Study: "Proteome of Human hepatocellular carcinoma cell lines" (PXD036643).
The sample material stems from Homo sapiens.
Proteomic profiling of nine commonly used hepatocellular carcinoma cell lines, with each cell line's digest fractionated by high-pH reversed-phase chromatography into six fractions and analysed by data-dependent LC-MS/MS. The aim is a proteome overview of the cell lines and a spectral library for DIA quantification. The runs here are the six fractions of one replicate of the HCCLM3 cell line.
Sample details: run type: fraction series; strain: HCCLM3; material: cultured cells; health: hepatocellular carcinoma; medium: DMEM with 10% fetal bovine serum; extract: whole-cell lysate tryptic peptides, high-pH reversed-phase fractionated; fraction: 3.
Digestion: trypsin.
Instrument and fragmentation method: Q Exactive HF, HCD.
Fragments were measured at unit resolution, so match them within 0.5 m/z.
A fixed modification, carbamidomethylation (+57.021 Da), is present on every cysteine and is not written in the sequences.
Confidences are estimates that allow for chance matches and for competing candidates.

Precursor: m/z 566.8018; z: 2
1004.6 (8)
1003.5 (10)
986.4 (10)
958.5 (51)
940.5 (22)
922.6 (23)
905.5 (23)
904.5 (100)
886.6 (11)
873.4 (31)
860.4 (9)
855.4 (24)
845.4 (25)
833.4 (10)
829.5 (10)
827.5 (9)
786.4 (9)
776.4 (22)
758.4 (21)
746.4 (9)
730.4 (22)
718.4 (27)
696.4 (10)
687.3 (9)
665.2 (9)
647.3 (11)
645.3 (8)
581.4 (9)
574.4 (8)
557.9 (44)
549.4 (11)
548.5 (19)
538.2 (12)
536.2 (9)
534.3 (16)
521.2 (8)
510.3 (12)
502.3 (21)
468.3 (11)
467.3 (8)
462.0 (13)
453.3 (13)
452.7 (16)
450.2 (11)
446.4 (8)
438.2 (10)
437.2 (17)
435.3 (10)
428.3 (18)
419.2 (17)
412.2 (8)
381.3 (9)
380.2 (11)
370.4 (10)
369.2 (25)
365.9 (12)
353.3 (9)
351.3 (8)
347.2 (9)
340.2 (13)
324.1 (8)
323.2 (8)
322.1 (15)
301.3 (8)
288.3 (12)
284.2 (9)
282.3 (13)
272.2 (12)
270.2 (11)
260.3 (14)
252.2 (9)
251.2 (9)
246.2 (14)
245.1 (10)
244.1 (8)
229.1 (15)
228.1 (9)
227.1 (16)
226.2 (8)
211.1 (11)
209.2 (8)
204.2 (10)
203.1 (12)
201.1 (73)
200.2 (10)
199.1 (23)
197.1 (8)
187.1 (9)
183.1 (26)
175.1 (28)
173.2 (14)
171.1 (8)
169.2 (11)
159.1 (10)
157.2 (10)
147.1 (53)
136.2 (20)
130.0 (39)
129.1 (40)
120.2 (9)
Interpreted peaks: 147.1: y1 | 260.3: y2 | 347.2: y3 | 446.4: y4 | 696.4: y6 | 904.5: y8 | 1003.5: y9 | 229.1: b2 | 437.2: b4 | 574.4: b5 | 687.3: b6 | 786.4: b7 | 873.4: b8 | 986.4: b9 | 129.1: y1-H2O | 211.1: b2-H2O | 419.2: b4-H2O | 855.4: b8-H2O | 201.1: a2 | 557.9: prec-H2O^2 | 905.5: y8 M+1
Interpretation: EVGEHLVSIK, carrying a sodium ion in place of a proton (+21.982 Da) at an undetermined site
Certainty: 90%
Source protein: Filamin-B (FLNB, O75369) | Protein positions: 1970-1979 | Taxon: Homo sapiens